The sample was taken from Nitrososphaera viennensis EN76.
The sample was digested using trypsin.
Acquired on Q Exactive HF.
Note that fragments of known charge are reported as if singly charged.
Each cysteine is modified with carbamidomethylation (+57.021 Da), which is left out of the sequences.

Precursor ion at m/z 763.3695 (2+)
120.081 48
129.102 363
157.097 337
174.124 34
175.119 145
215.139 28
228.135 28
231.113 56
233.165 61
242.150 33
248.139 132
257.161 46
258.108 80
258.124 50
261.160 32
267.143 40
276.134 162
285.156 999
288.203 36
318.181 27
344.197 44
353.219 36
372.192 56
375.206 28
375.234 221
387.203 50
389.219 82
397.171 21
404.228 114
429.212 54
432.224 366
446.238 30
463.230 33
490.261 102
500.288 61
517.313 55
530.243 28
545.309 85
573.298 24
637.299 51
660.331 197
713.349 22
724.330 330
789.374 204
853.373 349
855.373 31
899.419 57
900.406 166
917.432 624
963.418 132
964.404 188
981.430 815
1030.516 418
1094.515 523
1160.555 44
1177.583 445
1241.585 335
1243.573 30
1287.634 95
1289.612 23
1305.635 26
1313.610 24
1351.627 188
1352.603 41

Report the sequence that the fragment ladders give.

The precursor appears at m/z 763.3695 with charge 2+; its neutral mass is 1524.724 Da.

Stepping through the y ions from the C-terminus, beginning from water plus a proton (19.018):
y1 175.119: +156.101 = R
y2 288.203: +113.084 = L/I
y3 375.234: +87.031 = S
y4 490.261: +115.027 = D
y5 637.299: +147.038 = M(+15.99)
y6 724.330: +87.031 = S
y7 853.373: +129.043 = E
y8 981.430: +128.057 = Q
y9 1094.515: +113.085 = L/I
y10 1241.585: +147.070 = F
MH+ exceeds the last y ion by 284.15, corresponding to possibly F + H, or Q + R

b ladder (N-terminus first), start = proton (1.007):
b ion 157.097: +156.090 = possibly R, or G + V
b ion 285.156: +128.059 = Q
b ion 432.224: +147.068 = F
b ion 545.309: +113.085 = L/I
b ion 1351.627: +806.318 = an open gap
End of the b ladder to MH+ - H2O: 156.09 = R

That gives <156.090>QFLQESM(ox)DSLR; these steps do not settle the rest. Leu and Ile weigh the same, so both are written L.

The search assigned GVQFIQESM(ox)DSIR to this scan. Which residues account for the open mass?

GV weighs 156.090, for the gap of 156.090.
Total: 1524.724 Da calculated, 1524.724 Da from the precursor.

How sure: very high
Peak identities: 120.081 -> Imm-F, 129.102 -> a2, 157.097 -> b2, 175.119 -> y1, 228.135 -> int(VQ), 233.165 -> int(FI-CO), 242.150 -> int(IQ), 248.139 -> int(QF-CO), 257.161 -> a3, 258.108 -> int(QE), 261.160 -> int(FI), 267.143 -> b3-H2O, 276.134 -> int(QF), 285.156 -> b3, 288.203 -> y2, 375.206 -> int(VQF), 375.234 -> y3, 389.219 -> int(QFI), 404.228 -> a4, 432.224 -> b4, 490.261 -> y4, 517.313 -> a5, 545.309 -> b5, 573.298 -> y5-CH4SO, 637.299 -> y5, 660.331 -> y6-CH4SO, 724.330 -> y6, 789.374 -> y7-CH4SO, 853.373 -> y7, 917.432 -> y8-CH4SO, 963.418 -> y8-H2O, 964.404 -> y8-NH3, 981.430 -> y8, 1030.516 -> y9-CH4SO, 1094.515 -> y9, 1177.583 -> y10-CH4SO, 1241.585 -> y10, 1305.635 -> y11-CH4SO, 1351.627 -> b12